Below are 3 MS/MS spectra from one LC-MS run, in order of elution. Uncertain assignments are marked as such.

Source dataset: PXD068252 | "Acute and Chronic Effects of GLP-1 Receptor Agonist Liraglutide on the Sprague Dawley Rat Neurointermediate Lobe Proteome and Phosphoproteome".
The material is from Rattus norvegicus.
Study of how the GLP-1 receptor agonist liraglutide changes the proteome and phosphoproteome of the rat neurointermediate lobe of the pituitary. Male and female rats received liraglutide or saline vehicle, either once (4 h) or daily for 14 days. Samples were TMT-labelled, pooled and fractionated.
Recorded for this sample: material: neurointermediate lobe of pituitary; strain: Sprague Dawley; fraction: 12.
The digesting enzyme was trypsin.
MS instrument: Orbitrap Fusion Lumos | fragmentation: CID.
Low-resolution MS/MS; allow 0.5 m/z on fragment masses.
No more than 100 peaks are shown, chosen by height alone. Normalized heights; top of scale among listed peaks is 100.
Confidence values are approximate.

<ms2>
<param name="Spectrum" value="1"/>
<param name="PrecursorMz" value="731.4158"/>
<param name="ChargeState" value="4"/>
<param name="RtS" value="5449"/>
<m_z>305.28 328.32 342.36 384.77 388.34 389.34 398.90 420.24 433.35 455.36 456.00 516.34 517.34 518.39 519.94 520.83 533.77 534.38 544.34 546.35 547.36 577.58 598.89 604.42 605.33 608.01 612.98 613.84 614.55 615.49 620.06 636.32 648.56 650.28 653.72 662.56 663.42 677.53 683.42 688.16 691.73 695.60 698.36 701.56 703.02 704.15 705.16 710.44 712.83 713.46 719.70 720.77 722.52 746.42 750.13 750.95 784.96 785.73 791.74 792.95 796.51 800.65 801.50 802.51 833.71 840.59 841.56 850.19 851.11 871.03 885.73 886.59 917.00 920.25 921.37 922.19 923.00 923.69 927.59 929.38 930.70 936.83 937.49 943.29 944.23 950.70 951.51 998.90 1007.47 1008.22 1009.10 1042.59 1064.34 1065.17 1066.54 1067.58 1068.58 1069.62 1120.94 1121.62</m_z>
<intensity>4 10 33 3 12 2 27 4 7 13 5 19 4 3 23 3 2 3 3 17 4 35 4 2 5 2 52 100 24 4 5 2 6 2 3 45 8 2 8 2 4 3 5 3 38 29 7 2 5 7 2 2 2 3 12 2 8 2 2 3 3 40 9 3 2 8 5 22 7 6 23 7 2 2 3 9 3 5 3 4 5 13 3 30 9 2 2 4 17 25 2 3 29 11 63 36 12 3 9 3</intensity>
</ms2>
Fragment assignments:
840.59,y7
1066.54,y9 +PE
750.13,y10^2+ +K[TMTpro]
800.65,y11^2+ +T
850.19,y12^2+ +V
885.73,y13^2+ +A
943.29,y14^2+ +D
1007.47,y15^2+ +E
1064.34,y16^2+ +L
1120.94,y17^2+ +L
433.35,b1 +[TMTpro]-Q
546.35,b2 +L
683.42,b3 +H
342.36,b3^2+
796.51,b4 +L
398.90,b4^2+
455.36,b5^2+ +L
519.94,b6^2+ +E
577.58,b7^2+ +D
612.98,b8^2+ +A
662.56,b9^2+ +V
784.96,b15^3+
936.83,b19^3+
547.36,b2 iso1
841.56,y7 iso1
1067.58,y9 iso1
Top hit: [TMTpro]-QLHLLEDAVTK[TMTpro]PELRPC[Carbamidomethyl]PTP, 99%

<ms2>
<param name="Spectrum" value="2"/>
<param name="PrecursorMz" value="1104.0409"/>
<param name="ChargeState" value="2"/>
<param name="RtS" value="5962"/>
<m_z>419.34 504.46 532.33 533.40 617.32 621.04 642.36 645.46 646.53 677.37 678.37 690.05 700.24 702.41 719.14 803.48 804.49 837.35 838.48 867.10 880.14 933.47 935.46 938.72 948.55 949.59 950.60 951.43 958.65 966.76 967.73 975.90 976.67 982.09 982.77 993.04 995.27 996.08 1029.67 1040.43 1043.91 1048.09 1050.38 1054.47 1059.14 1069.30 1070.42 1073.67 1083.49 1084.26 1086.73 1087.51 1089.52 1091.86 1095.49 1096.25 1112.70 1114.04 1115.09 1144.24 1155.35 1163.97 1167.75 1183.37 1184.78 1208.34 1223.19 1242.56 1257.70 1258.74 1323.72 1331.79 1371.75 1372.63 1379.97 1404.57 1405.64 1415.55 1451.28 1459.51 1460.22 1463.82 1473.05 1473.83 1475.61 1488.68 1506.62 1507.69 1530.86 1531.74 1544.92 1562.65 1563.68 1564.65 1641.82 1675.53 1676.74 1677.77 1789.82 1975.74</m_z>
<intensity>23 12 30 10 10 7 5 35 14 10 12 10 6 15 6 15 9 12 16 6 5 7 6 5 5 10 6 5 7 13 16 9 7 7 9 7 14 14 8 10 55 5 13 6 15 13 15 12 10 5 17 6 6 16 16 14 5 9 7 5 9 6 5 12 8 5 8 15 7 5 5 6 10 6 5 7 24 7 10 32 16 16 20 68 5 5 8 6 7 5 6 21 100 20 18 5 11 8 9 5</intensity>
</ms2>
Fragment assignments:
677.37,y6
837.35,y7 +C[Carbamidomethyl]
1404.57,y11
1562.65,y13 +GT
838.48,y14^2+ +I
419.34,b1 +[TMTpro]-N
532.33,b2 +L
645.46,b3 +I
702.41,b4 +G
803.48,b5 +T
1257.70,b8 +YMC[Carbamidomethyl]
1530.86,b10 +IC[Carbamidomethyl]
933.47,y8-NH3
1488.68,y12-NH3
948.55,b6-H2O
949.59,b6-NH3
504.46,a2
617.32,a3
533.40,b2 iso1
646.53,b3 iso1
804.49,b5 iso1
950.60,b6-NH3 iso1
1258.74,b8 iso1
1531.74,b10 iso1
Top hit: [TMTpro]-NLIGTYMC[Carbamidomethyl]IC[Carbamidomethyl]GPGYQR, 99%

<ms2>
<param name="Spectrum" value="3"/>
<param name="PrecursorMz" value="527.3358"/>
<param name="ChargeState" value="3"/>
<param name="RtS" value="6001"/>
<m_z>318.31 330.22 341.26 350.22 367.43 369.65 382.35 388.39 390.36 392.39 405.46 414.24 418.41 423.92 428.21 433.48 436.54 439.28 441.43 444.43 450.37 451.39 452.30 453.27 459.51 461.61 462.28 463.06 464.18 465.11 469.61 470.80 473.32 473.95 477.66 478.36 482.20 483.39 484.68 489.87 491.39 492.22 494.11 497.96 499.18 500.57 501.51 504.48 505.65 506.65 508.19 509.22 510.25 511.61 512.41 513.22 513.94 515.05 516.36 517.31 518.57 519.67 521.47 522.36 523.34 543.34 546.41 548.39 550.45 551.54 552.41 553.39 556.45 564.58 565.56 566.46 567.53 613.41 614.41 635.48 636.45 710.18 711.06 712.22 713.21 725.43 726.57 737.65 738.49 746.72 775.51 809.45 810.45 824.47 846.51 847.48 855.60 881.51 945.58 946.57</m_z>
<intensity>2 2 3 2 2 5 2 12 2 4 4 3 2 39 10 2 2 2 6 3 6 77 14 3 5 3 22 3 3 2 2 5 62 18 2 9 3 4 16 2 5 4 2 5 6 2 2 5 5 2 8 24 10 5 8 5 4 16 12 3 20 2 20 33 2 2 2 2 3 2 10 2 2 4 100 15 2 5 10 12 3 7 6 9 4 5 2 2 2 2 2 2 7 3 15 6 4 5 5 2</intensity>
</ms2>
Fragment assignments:
451.39,y1 +K[TMTpro]
522.36,y2 +A
635.48,y3 +L
388.39,b4^2+
846.51,b5 +A
423.92,b5^2+
945.58,b6 +V
473.32,b6^2+
565.56,b8^2+ +LA
452.30,y1 iso1
523.34,y2 iso1
636.45,y3 iso1
847.48,b5 iso1
946.57,b6 iso1
Top hit: [TMTpro]-EVLEAVLAK[TMTpro], 60%